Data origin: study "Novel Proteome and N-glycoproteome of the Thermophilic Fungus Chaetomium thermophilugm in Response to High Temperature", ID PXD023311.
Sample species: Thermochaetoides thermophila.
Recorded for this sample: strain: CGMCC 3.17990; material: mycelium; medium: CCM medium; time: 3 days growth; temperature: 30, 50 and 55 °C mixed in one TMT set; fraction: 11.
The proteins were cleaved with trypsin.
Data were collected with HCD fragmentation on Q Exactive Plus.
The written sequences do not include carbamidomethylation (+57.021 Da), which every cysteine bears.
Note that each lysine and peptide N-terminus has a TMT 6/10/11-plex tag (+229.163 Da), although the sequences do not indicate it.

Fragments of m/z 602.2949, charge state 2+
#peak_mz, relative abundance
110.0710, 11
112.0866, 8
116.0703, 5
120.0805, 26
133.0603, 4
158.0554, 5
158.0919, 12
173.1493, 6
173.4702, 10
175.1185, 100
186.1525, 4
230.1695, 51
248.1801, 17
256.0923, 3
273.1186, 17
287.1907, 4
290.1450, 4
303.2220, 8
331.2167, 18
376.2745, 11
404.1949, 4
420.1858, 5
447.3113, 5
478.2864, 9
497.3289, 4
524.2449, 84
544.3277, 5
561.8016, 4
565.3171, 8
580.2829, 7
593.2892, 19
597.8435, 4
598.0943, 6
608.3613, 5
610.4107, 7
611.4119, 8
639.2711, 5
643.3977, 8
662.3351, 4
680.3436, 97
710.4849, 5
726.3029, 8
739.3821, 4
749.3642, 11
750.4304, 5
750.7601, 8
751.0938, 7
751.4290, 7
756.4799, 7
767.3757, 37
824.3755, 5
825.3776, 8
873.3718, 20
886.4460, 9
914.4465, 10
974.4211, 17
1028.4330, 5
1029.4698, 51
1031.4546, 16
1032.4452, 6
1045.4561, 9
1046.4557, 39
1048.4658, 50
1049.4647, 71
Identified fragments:
175.1185  y1
290.1450  y2
524.2449  y4
639.2711  y5
726.3029  y6
873.3718  y7
331.2167  b1
478.2864  b2
565.3171  b3
680.3436  b4
767.3757  b5
914.4465  b6
1029.4698  b7
158.0919  y1-NH3
273.1186  y2-NH3
420.1858  y3-NH3
662.3351  b4-H2O
749.3642  b5-H2O
303.2220  a1
739.3821  a5
886.4460  a6
593.2892  precursor-H2O^2
112.0866  Imm-R-NH3
120.0805  Imm-F
230.1695  whole tag
Proposed peptides:
1. TFSDSFDR (confidence 99%)
Calculated mass: 1202.5771 Da; Error: -1.5 ppm; Share of listed intensity explained: 60%; Backbone bonds with an ion: 7 of 7; From protein: Putative LAS seventeen-binding protein (CTHT_0044180, G0S914); Protein positions: 303-310; Neutral mass: 1202.575 Da